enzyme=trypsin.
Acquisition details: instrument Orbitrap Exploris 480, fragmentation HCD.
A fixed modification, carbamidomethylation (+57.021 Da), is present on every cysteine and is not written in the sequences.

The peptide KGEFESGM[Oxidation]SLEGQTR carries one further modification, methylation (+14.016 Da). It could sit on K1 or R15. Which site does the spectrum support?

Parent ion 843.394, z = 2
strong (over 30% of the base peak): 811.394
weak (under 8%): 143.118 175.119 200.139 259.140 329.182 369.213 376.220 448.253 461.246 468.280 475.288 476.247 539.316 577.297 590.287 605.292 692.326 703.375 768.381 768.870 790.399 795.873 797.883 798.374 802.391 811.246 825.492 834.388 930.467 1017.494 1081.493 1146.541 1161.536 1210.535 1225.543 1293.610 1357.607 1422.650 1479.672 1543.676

The modification sits at K1, so the peptide is K[Methyl]GEFESGM[Oxidation]SLEGQTR. Fits K1, not R15: b3 at 329.182, y4 at 461.246 and b5 at 605.292.

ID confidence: good
Identified fragments:
- precursor-CH4SO²⁺, 811.39
- y4, 461.25
- y10-CH4SO, 1017.49
- precursor-H2O²⁺, 834.39
- b5, 605.29
- b3, 329.18
- y14-CH4SO, 1479.67
- y1, 175.12
- y10, 1081.49
- y12-CH4SO, 1293.61
- y7, 790.40
- y11-CH4SO, 1146.54
- b11-CH4SO, 1161.54
- a4, 448.25
- y9-CH4SO, 930.47
- y14, 1543.68
- b11, 1225.54
- b6, 692.33
- b2, 200.14
- b4, 476.25
- a5, 577.30
- y6, 703.38
- y2-NH3, 259.14
- y11, 1210.54
- y12, 1357.61
- y13-CH4SO, 1422.65
- y5, 590.29